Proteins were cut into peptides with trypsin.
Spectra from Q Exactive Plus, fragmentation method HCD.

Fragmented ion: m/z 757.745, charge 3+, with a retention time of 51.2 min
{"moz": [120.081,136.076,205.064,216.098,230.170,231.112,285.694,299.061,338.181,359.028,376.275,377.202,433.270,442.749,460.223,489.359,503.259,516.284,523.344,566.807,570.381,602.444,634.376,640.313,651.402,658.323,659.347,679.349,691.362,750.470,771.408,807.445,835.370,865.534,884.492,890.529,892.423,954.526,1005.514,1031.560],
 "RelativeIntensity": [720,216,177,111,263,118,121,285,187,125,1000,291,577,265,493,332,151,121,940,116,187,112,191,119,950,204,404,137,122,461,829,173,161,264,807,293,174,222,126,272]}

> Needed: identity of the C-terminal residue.
Lysine, i.e. K.

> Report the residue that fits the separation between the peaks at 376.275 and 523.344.
It works out to 147.069, which fits phenylalanine (F) (residue mass 147.068).

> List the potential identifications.
(+229.16)-DDPTLLFTNAGM(+15.99)VQFK(+229.16), near certain, 99%

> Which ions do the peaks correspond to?
y1: 376.275
y3: 651.402
y2: 523.344
b5: 771.408
b6: 884.492
immonium F: 120.081
b2: 460.223
y4: 750.470
y6-CH4SO: 890.529
b7: 1031.560
whole tag: 230.170
y6: 954.526
b4: 658.323
y3-NH3: 634.376
int(GM(+15.99)): 205.064
y12^2: 807.445
b4-H2O: 640.313
int(TN): 216.098

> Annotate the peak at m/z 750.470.
m/z 750.470 = y4; the last 4 residues (VQFK), charge 1+.

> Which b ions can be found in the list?
b2, b4, b5, b6 and b7.

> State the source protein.
Alanine--tRNA ligase (alaS, A0ABX6NMT4), residues 34 to 49.

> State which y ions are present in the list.
y1, y2, y3, y4, y6 and y12.